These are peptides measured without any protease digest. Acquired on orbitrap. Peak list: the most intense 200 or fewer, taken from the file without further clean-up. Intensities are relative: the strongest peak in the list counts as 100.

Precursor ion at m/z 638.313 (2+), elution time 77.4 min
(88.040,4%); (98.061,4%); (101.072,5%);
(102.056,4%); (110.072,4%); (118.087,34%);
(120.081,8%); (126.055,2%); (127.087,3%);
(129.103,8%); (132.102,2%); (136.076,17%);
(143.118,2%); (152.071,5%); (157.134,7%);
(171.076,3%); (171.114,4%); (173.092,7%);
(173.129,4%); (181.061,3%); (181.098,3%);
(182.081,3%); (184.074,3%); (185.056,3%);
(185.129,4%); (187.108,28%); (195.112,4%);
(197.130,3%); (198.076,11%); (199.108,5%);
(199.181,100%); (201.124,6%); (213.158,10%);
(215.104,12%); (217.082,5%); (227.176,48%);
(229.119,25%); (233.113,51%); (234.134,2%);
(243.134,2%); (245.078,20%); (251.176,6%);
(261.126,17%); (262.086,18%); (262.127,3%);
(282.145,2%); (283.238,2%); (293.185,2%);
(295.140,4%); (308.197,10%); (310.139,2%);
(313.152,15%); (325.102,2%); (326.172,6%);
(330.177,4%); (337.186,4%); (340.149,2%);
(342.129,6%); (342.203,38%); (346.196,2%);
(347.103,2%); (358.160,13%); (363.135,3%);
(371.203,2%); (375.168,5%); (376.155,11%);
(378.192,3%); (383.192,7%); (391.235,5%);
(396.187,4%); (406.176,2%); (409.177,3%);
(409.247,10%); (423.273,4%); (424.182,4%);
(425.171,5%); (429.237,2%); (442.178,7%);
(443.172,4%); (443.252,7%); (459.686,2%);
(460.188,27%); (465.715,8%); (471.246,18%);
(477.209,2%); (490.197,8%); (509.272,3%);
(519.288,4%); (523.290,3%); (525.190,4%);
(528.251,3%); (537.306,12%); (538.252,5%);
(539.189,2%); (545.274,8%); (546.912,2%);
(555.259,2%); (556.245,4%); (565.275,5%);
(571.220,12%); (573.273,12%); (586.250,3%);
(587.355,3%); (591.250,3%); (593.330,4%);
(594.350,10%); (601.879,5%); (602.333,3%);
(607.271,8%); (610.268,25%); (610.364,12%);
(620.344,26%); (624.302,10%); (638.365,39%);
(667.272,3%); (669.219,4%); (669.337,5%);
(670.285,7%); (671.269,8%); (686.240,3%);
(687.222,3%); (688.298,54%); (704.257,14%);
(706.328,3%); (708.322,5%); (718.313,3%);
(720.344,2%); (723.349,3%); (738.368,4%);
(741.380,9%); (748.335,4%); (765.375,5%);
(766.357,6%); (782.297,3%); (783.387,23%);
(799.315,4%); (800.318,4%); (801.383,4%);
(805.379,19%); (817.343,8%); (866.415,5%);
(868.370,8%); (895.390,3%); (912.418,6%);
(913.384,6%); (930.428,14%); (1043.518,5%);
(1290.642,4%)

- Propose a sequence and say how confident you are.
  LLDEPTNM(+15.99)LDV (confident, 99%)

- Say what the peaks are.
  118.09	y1
233.11	y2
346.20	y3
607.27	y5
708.32	y6
805.38	y7
227.18	b2
342.20	b3
471.25	b4
669.34	b6
783.39	b7
930.43	b8
1043.52	b9
215.10	y2-H2O
429.24	y4-CH4SO
741.38	y7-CH4SO
765.38	b7-H2O
766.36	b7-NH3
912.42	b8-H2O
913.38	b8-NH3
199.18	a2
443.25	a4
295.14	PTN-H2O internal
313.15	PTN internal
340.15	LDE-H2O internal
342.13	DEP internal
358.16	LDE internal
363.14	TNM(+15.99) internal
375.17	NM(+15.99)L internal
376.16	M(+15.99)LD internal
460.19	PTNM(+15.99) internal
490.20	NM(+15.99)LD internal
573.27	PTNM(+15.99)L internal
688.30	PTNM(+15.99)LD internal
88.04	Imm-D
102.06	Imm-E

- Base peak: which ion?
  The peak at m/z 199.181 is the ion a2, which here means the first 2 residues (LL), charge 1+, minus CO.

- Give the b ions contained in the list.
  b2, b3, b4, b6, b7, b8 and b9.

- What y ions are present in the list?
  y1, y2, y3, y5, y6 and y7.